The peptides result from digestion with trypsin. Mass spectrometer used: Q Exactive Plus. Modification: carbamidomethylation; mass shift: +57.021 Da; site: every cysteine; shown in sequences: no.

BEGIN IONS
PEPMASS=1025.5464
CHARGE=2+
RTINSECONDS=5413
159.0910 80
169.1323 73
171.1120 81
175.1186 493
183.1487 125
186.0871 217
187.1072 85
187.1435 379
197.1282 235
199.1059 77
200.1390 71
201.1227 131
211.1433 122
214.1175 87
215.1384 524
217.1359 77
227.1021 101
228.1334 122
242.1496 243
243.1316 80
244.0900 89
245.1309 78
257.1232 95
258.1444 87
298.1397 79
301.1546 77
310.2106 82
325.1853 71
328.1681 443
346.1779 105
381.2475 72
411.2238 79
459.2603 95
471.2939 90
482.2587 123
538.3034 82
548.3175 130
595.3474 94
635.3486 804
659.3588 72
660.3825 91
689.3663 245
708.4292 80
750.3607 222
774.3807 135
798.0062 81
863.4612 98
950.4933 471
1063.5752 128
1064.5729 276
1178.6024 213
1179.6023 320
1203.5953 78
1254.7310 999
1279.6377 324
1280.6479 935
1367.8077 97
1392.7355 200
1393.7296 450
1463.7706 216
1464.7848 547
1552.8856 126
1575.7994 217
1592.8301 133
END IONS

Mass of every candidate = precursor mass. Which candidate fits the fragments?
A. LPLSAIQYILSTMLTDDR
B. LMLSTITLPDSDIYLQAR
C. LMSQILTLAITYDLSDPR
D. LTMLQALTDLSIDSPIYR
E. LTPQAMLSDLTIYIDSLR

Choice D, LTMLQALTDLSIDSPIYR.

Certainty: confident
Annotation:
  175.12 y1+
  187.14 a2+
  197.13 b2-H2O+
  215.14 b2+
  328.17 b3-H2O+
  346.18 b3+
  459.26 b4+
  548.32 y4+
  635.35 y5+
  863.46 y7+
  950.49 y8+
  1063.58 y9+
  1178.60 y10+
  1279.64 y11+
  1392.74 y12+
  1463.77 y13+